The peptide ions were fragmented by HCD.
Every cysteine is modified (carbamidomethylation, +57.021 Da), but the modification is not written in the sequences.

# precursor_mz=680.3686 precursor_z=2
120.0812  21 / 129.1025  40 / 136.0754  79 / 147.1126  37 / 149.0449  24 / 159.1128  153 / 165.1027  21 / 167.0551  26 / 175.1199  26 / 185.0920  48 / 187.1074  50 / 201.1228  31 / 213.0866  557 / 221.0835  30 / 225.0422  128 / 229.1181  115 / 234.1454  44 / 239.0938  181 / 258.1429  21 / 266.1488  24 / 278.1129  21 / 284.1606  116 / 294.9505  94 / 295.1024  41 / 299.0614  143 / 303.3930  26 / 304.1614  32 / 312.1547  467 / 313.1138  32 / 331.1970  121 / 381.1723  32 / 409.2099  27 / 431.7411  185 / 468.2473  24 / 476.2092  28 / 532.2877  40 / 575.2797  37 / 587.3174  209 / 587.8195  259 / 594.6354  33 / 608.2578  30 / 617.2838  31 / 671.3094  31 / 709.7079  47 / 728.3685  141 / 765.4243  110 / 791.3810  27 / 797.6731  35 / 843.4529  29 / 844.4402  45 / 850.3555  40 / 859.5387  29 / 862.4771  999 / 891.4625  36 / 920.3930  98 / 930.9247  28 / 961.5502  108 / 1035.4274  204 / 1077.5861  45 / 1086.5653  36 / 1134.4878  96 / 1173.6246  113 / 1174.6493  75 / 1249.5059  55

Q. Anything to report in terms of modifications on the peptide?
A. No.

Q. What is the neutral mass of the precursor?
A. (m/z − 1.00728) × 2 = 1358.723 Da.

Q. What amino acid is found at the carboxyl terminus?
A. Lysine, written K.

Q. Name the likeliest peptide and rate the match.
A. SVPDVPPSIHPSK
Posterior probability: 0.99

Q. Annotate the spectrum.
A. 147.11 is y1 +K; 234.15 is y2 +S; 331.20 is y3 +P; 765.42 is y7; 862.48 is y8 +P; 431.74 is y8 2+; 961.55 is y9 +V; 1173.62 is y11 +PD; 587.32 is y11 2+; 187.11 is b2 +SV; 284.16 is b3 +P; 129.10 is y1-H2O; 266.15 is b3-H2O; 381.17 is b4-H2O; 159.11 is a2; 312.15 is int. VPD; 409.21 is int. PDVP; 532.29 is int. PPSIH; 587.82 is y11 2+ isotope

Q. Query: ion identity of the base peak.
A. Identity of m/z 862.4771: y8 - the last 8 residues (PPSIHPSK), charge 1+.

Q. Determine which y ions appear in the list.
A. y1, y2, y3, y7, y8, y9 and y11.